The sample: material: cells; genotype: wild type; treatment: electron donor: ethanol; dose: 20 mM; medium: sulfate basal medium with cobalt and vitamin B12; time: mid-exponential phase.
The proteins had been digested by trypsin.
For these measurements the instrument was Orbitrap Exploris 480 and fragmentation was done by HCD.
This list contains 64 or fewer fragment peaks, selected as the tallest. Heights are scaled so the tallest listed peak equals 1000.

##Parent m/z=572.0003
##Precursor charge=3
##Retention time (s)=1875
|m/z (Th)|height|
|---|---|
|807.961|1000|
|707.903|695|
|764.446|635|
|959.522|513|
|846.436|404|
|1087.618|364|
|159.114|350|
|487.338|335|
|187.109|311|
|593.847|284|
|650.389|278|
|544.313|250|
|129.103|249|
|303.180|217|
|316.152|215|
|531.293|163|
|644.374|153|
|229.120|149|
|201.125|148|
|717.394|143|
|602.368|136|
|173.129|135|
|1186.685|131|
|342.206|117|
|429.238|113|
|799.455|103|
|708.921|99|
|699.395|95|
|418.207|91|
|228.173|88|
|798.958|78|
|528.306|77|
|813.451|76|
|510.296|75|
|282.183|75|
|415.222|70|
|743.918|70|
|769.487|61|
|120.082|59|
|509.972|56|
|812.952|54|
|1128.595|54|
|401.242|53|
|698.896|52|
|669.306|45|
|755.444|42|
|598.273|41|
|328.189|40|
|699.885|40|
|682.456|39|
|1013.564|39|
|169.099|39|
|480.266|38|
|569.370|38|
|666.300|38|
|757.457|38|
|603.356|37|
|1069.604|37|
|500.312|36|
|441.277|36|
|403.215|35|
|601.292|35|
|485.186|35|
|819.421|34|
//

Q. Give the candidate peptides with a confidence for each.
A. VSLDIVKIEDDLRAK
Assignment confidence: near certain

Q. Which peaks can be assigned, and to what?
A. 129.103 (y1-H2O), 159.114 (a2), 169.099 (b2-H2O), 187.109 (b2), 201.125 (y2-NH3), 228.173 (internal VK), 229.120 (internal LD), 282.183 (b3-H2O), 316.152 (internal SLD), 328.189 (internal DIV), 342.206 (internal LDI), 415.222 (b4), 429.238 (internal SLDI), 441.277 (internal LDIV), 480.266 (y8²⁺), 487.338 (y4), 500.312 (a5), 510.296 (b5-H2O), 528.306 (b5), 544.313 (y9²⁺), 593.847 (y10²⁺), 602.368 (y5), 650.389 (y11²⁺), 698.896 (y12-H2O²⁺), 699.395 (y12-NH3²⁺), 707.903 (y12²⁺), 717.394 (y6), 755.444 (y13-H2O²⁺), 764.446 (y13²⁺), 798.958 (y14-H2O²⁺), 799.455 (y14-NH3²⁺), 807.961 (y14²⁺), 846.436 (y7), 959.522 (y8), 1069.604 (y9-H2O), 1087.618 (y9), 1186.685 (y10)
Probable co-eluting peptide: MTDHIAFSADKQALLLLDQR [z=4] - 303.180 (y2), 418.207 (y3), 485.186 (b4), 531.293 (y4), 598.273 (b5), 644.374 (y5), 669.306 (b6), 757.457 (y6)